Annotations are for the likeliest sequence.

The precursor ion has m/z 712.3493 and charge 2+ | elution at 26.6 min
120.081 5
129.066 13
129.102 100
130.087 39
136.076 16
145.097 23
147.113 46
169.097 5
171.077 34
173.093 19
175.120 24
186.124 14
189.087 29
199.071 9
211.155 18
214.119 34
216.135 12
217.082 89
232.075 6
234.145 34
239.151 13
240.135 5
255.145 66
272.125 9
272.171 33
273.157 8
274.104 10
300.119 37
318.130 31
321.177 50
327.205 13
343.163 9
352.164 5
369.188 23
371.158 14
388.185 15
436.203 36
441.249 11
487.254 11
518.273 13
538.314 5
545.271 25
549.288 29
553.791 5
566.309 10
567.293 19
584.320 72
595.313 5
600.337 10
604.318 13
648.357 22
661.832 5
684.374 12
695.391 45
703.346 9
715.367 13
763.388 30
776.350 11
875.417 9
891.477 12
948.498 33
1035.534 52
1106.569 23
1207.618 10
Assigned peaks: 147.113 (y1), 234.145 (y2), 321.177 (y3), 436.203 (y4), 549.288 (y5), 648.357 (y6), 763.388 (y7), 891.477 (y8), 948.498 (y9), 1035.534 (y10), 518.273 (y10^2), 1106.569 (y11), 553.791 (y11^2), 1207.618 (y12), 604.318 (y12^2), 661.832 (y13^2), 217.082 (b2), 318.130 (b3), 776.350 (b8), 875.417 (b9), 129.102 (y1-18), 130.087 (y1-17), 216.135 (y2-18), 545.271 (y11-17^2), 595.313 (y12-18^2), 199.071 (b2-18), 300.119 (b3-18), 371.158 (b4-18), 189.087 (a2), 703.346 (precursor-18^2), 145.097 (internal TA-28), 173.093 (internal TA), 186.124 (internal GK), 255.145 (internal SGK-18), 273.157 (internal SGK), 388.185 (internal SGKD)
Sequence: TDTASGKDVLDSSK
Confidence: almost certain
Molecular formula: C57H98N16O26; Error: +0.2 ppm; Backbone bonds with an ion: 13 of 13; Protein's organism: Treponema denticola

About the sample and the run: The material is from Treponema denticola ATCC 35405. Conditions of this sample: strain: ATCC 35405. Protein digestion was performed with trypsin. Mass spectrometer Q Exactive, fragmentation HCD.